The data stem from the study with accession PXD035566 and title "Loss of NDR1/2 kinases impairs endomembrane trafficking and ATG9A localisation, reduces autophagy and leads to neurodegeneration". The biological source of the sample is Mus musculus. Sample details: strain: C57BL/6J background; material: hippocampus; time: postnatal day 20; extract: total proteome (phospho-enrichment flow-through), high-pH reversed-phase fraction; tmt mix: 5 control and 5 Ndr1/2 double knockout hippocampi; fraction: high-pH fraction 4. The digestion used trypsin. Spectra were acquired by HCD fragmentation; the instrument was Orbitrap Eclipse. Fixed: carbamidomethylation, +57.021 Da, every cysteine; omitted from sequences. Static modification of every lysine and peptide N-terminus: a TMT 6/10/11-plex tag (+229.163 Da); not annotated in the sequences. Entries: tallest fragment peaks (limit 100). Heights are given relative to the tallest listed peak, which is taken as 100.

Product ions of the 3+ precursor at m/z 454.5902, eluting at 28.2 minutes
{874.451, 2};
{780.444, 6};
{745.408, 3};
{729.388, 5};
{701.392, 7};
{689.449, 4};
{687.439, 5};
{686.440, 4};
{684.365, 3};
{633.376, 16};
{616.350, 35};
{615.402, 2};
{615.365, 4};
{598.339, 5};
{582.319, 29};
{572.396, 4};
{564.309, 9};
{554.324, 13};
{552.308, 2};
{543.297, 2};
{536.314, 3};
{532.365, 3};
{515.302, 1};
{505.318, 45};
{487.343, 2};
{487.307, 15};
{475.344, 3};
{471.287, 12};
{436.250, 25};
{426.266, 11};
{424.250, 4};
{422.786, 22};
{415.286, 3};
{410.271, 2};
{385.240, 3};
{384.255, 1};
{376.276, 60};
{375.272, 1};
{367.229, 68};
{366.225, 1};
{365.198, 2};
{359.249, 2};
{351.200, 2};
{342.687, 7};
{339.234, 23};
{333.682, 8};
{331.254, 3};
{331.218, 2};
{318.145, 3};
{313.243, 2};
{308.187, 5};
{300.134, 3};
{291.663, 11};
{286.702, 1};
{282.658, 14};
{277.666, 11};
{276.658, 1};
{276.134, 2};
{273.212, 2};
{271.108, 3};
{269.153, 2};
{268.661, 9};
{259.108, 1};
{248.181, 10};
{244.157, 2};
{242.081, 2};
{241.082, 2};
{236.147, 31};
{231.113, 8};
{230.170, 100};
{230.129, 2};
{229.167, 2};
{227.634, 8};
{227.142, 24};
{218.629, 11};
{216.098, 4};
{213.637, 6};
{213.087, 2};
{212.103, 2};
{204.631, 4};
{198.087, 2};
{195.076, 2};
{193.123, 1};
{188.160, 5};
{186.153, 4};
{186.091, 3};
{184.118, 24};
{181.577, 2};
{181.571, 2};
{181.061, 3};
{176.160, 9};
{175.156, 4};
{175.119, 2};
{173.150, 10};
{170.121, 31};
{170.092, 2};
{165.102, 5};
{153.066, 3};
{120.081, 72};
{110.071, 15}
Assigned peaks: 110.071 immonium H; 120.081 immonium F; 184.118 b1^2; 198.087 SQ-H2O internal; 216.098 SQ internal; 218.629 b2-H2O^2; 227.634 b2^2; 230.170 tag ion; 244.157 y2-H2O^2; 276.134 QF internal; 282.658 b3-H2O^2; 291.663 b3^2; 308.187 y3-H2O^2; 339.234 a1; 359.249 y1-NH3; 365.198 b4^2; 367.229 b1; 376.276 y1; 426.266 a2; 436.250 b2-H2O; 487.307 y2-H2O; 505.318 y2; 554.324 a3; 564.309 b3-H2O; 582.319 b3; 615.365 y3-H2O; 616.350 y3-NH3; 633.376 y3; 701.392 a4; 729.388 b4; 780.444 y4
Putative peptide: HSQFQEK
How sure: 0.99
Calculated mass: 1360.7505 Da
Precursor error: -1.3 ppm
Matched intensity: 66%
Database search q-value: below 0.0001
From protein: SEC23-interacting protein (Sec23ip, Q6NZC7)
Protein positions: 613-619
Taxon: Mus musculus
Measured neutral mass: 1360.749 Da